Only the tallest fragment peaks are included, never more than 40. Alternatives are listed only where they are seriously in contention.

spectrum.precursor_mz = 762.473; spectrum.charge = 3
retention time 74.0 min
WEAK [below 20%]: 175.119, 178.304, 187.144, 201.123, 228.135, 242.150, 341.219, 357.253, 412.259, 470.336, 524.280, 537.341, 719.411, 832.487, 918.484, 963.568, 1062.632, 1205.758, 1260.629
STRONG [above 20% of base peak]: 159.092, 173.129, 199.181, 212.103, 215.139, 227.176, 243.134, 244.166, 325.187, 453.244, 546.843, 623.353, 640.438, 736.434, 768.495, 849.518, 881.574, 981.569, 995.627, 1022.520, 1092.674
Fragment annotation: internal-VT-CO at 173.129; internal-TI-CO at 187.144; a2 at 199.181; internal-VT at 201.123; internal-PN at 212.103; internal-TI at 215.139; b2 at 227.176; internal-NI at 228.135; internal-IQ at 242.150; y2 at 244.166; internal-LPN at 325.187; internal-LAGV at 341.219; y3 at 357.253; internal-PNIQ at 453.244; y4 at 470.336; internal-PNIQA at 524.280; b6-H2O at 537.341; y10++ at 546.843; internal-PNIQAV at 623.353; y6 at 640.438; y7 at 768.495; b9-H2O at 849.518; y8 at 881.574; b11-H2O at 963.568; b11 at 981.569; y9 at 995.627; b12-H2O at 1062.632; y10 at 1092.674; y11 at 1205.758
Top hit: LLAGVTIAQGGVLPNIQAVLLPK - 0.99
Calculated monoisotopic mass: 2284.3882 Da | Explained intensity: 77% | Backbone bonds with an ion: 11 of 22 | Precursor neutral mass: 2284.397 Da

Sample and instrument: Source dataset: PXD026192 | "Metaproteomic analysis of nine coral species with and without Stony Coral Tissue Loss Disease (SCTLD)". Experimental condition: organism: Pseudodiploria clivosa; material: coral nubbin (tissue with skeleton). Cleavage enzyme: trypsin. Instrument: Orbitrap Fusion Lumos.